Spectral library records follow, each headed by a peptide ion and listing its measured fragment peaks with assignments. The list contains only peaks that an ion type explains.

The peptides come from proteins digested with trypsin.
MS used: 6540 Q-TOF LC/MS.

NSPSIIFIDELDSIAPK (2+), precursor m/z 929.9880
60.042 / 13.9 immonium S
70.064 / 31.8 immonium P
86.096 / 24.4 immonium L/I
101.106 / 21.1 immonium K
167.079 / 53.9 int(SP-H2O)
169.096 / 12.9 int(AP)
174.086 / 11.6 a2
185.090 / 51.5 int(SP)
202.082 / 56.0 b2
233.163 / 17.7 int(IF-CO)
244.164 / 50.0 y2
261.156 / 17.2 int(IF)
298.174 / 75.3 y3-NH3
315.198 / 20.1 y3
386.165 / 12.0 b4
411.253 / 54.1 y4-NH3
481.235 / 56.2 b5-H2O
499.247 / 29.6 b5
595.310 / 18.6 b6-NH3
612.331 / 31.6 b6
742.375 / 18.4 b7-NH3
829.450 / 44.4 y15++
855.454 / 20.0 b8-NH3
987.487 / 14.9 b9
1100.575 / 27.3 y10
1247.639 / 100.0 y11
1360.716 / 40.8 y12
1473.794 / 13.1 y13
1560.830 / 14.4 y14
1657.889 / 18.1 y15
Match confidence: 0.99